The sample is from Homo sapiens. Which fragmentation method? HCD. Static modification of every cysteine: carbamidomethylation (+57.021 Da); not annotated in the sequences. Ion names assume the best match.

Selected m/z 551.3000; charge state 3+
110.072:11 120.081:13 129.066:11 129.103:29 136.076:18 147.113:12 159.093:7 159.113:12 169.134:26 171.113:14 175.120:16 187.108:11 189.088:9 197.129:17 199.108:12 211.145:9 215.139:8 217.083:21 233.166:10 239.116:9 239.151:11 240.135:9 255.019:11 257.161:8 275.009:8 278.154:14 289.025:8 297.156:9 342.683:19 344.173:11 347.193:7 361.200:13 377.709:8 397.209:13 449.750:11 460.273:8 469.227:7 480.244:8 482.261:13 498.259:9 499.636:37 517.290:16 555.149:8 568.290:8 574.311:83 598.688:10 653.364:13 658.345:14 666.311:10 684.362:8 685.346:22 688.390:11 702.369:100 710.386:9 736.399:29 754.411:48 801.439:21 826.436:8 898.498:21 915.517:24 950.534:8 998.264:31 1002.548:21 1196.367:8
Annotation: 159.093 is imm(W), 169.134 is int(PV-CO), 171.113 is int(TP-CO), 175.120 is y1, 189.088 is int(DT-CO), 197.129 is int(PV), 199.108 is int(TP), 211.145 is int(PL), 217.083 is int(DT), 239.151 is b2-H2O, 240.135 is b2-NH3, 257.161 is b2, 344.173 is y2-NH3, 361.200 is y2, 377.709 is b7++, 397.209 is int(PLAD), 449.750 is y8++, 498.259 is int(PLADT), 517.290 is y4, 574.311 is y5, 653.364 is b6, 685.346 is y6-NH3, 702.369 is y6, 736.399 is b7-H2O, 754.411 is b7, 801.439 is y7, 898.498 is y8, 950.534 is b9
Hits:
#1 KQPLADTPVQGGVWR, 90%
PTMs: none
Cleavages seen: 9 of 14
Source protein: Diphthine methyltransferase (DPH7, Q9BTV6)
Protein positions: 273-287
Species: Homo sapiens
Order taken from the database: K1-Q2, P3-D6, G12-V13